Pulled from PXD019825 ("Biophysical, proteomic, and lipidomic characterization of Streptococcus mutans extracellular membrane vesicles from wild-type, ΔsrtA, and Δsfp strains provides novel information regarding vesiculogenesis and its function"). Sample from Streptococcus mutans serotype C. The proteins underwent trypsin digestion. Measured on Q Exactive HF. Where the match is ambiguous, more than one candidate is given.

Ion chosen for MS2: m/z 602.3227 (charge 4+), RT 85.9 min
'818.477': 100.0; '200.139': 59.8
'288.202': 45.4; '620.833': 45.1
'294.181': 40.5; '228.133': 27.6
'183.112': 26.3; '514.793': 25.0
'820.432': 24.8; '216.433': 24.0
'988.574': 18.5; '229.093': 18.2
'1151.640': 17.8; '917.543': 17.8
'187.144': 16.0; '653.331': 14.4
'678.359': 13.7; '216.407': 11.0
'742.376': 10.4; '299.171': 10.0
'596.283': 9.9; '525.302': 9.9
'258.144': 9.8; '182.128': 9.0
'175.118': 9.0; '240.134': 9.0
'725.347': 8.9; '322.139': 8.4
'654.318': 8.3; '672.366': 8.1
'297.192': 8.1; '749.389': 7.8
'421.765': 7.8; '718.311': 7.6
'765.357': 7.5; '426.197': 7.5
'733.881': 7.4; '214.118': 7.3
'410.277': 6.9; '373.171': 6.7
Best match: NLASVDAAVVNNSYAVPAKIDFK
How sure: 0.90
Precursor mass error: +1.1 ppm | Intensity explained: 59% | Cleavages seen: 9 of 22 | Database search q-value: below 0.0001 | Measured neutral mass: 2405.262 Da | Stretches of unproven order: N1-L2, S4-A8, N11-S13, P17-D21, F22-K23
Fragment annotation: {"200.139": "a2+", "214.118": "internal-VN", "228.133": "b2+", "229.093": "internal-NN", "240.134": "internal-ASV-H2O", "258.144": "internal-ASV", "294.181": "y2+", "297.192": "internal-PAK", "299.171": "b3+", "322.139": "internal-SYA", "373.171": "internal-ASVD", "410.277": "internal-PAKI", "525.302": "internal-PAKID", "653.331": "b7-H2O+", "654.318": "b7-NH3+", "672.366": "internal-PAKIDF", "725.347": "b8-NH3+", "733.881": "y13++", "742.376": "b8+", "818.477": "y7+", "917.543": "y8+", "988.574": "y9+", "1151.640": "y10+"}